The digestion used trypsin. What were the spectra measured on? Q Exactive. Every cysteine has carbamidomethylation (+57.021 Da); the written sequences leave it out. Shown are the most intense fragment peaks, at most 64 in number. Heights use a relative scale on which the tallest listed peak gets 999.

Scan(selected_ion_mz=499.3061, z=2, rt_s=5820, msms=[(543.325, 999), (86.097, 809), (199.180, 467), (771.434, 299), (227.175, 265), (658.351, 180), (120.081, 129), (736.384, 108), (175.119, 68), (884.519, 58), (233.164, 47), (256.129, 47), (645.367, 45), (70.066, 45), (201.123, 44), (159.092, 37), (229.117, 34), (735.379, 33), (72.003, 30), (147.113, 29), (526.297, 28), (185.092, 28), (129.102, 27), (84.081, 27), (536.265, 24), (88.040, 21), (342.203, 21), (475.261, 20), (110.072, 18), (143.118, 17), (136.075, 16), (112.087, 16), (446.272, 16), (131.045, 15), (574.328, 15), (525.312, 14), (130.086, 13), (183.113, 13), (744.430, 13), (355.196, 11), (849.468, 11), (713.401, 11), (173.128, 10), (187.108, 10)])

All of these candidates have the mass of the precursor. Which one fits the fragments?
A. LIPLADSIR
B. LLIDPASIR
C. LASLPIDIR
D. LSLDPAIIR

The answer is LLIDPASIR, option B. A count of matched b and y ions gives 4 for A, 7 for B, 2 for C and 4 for D.

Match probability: 99%
Identified fragments: 70.07 immonium P; 86.10 immonium L/I; 88.04 immonium D; 112.09 immonium R-NH3; 173.13 int. SI-CO; 175.12 y1; 183.11 int. SI-H2O; 199.18 a2; 201.12 int. SI; 227.18 b2; 229.12 int. ID; 256.13 int. PAS; 342.20 int. LID; 446.27 y4; 525.31 y5-H2O; 526.30 y5-NH3; 543.33 y5; 658.35 y6; 771.43 y7; 884.52 y8